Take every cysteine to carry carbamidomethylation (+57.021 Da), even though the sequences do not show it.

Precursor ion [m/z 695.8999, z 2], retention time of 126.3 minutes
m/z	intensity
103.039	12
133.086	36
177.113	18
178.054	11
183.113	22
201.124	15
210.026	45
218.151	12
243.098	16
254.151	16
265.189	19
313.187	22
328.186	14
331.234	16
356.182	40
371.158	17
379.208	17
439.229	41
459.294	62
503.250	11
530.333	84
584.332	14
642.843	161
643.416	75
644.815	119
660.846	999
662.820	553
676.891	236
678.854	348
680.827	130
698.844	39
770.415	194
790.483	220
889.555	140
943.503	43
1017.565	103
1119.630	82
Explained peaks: 790.483: y8 | 889.555: y9 | 530.333: y6 | 643.416: y7 | 459.294: y5 | 183.113: b2-H2O | 254.151: b3-H2O | 331.234: y3 | 201.124: b2 | 218.151: y2
Interpretation: LSATEVFLAGALAK
Chance of being right: 0.99
Modified residues: none | Calculated monoisotopic mass: 1389.7868 Da | Precursor error: -1.1 ppm | Bonds covered: 8 of 13 | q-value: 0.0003 | Source protein: Mitochondrial carrier protein (CHLRE_02g094250v5, A0A2K3E1H9) | Order not shown by the fragments: L1-S2, A3-E5, G10-A11, A13-K14

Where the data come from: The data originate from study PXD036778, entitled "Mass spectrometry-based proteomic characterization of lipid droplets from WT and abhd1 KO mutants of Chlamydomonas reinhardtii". Sample organism: Chlamydomonas reinhardtii. Sample conditions: material: isolated lipid droplets; treatment: nitrogen starvation; genotype: abhd1-1 knockout. The proteins were cleaved with trypsin. Acquisition instrument: Q Exactive HF.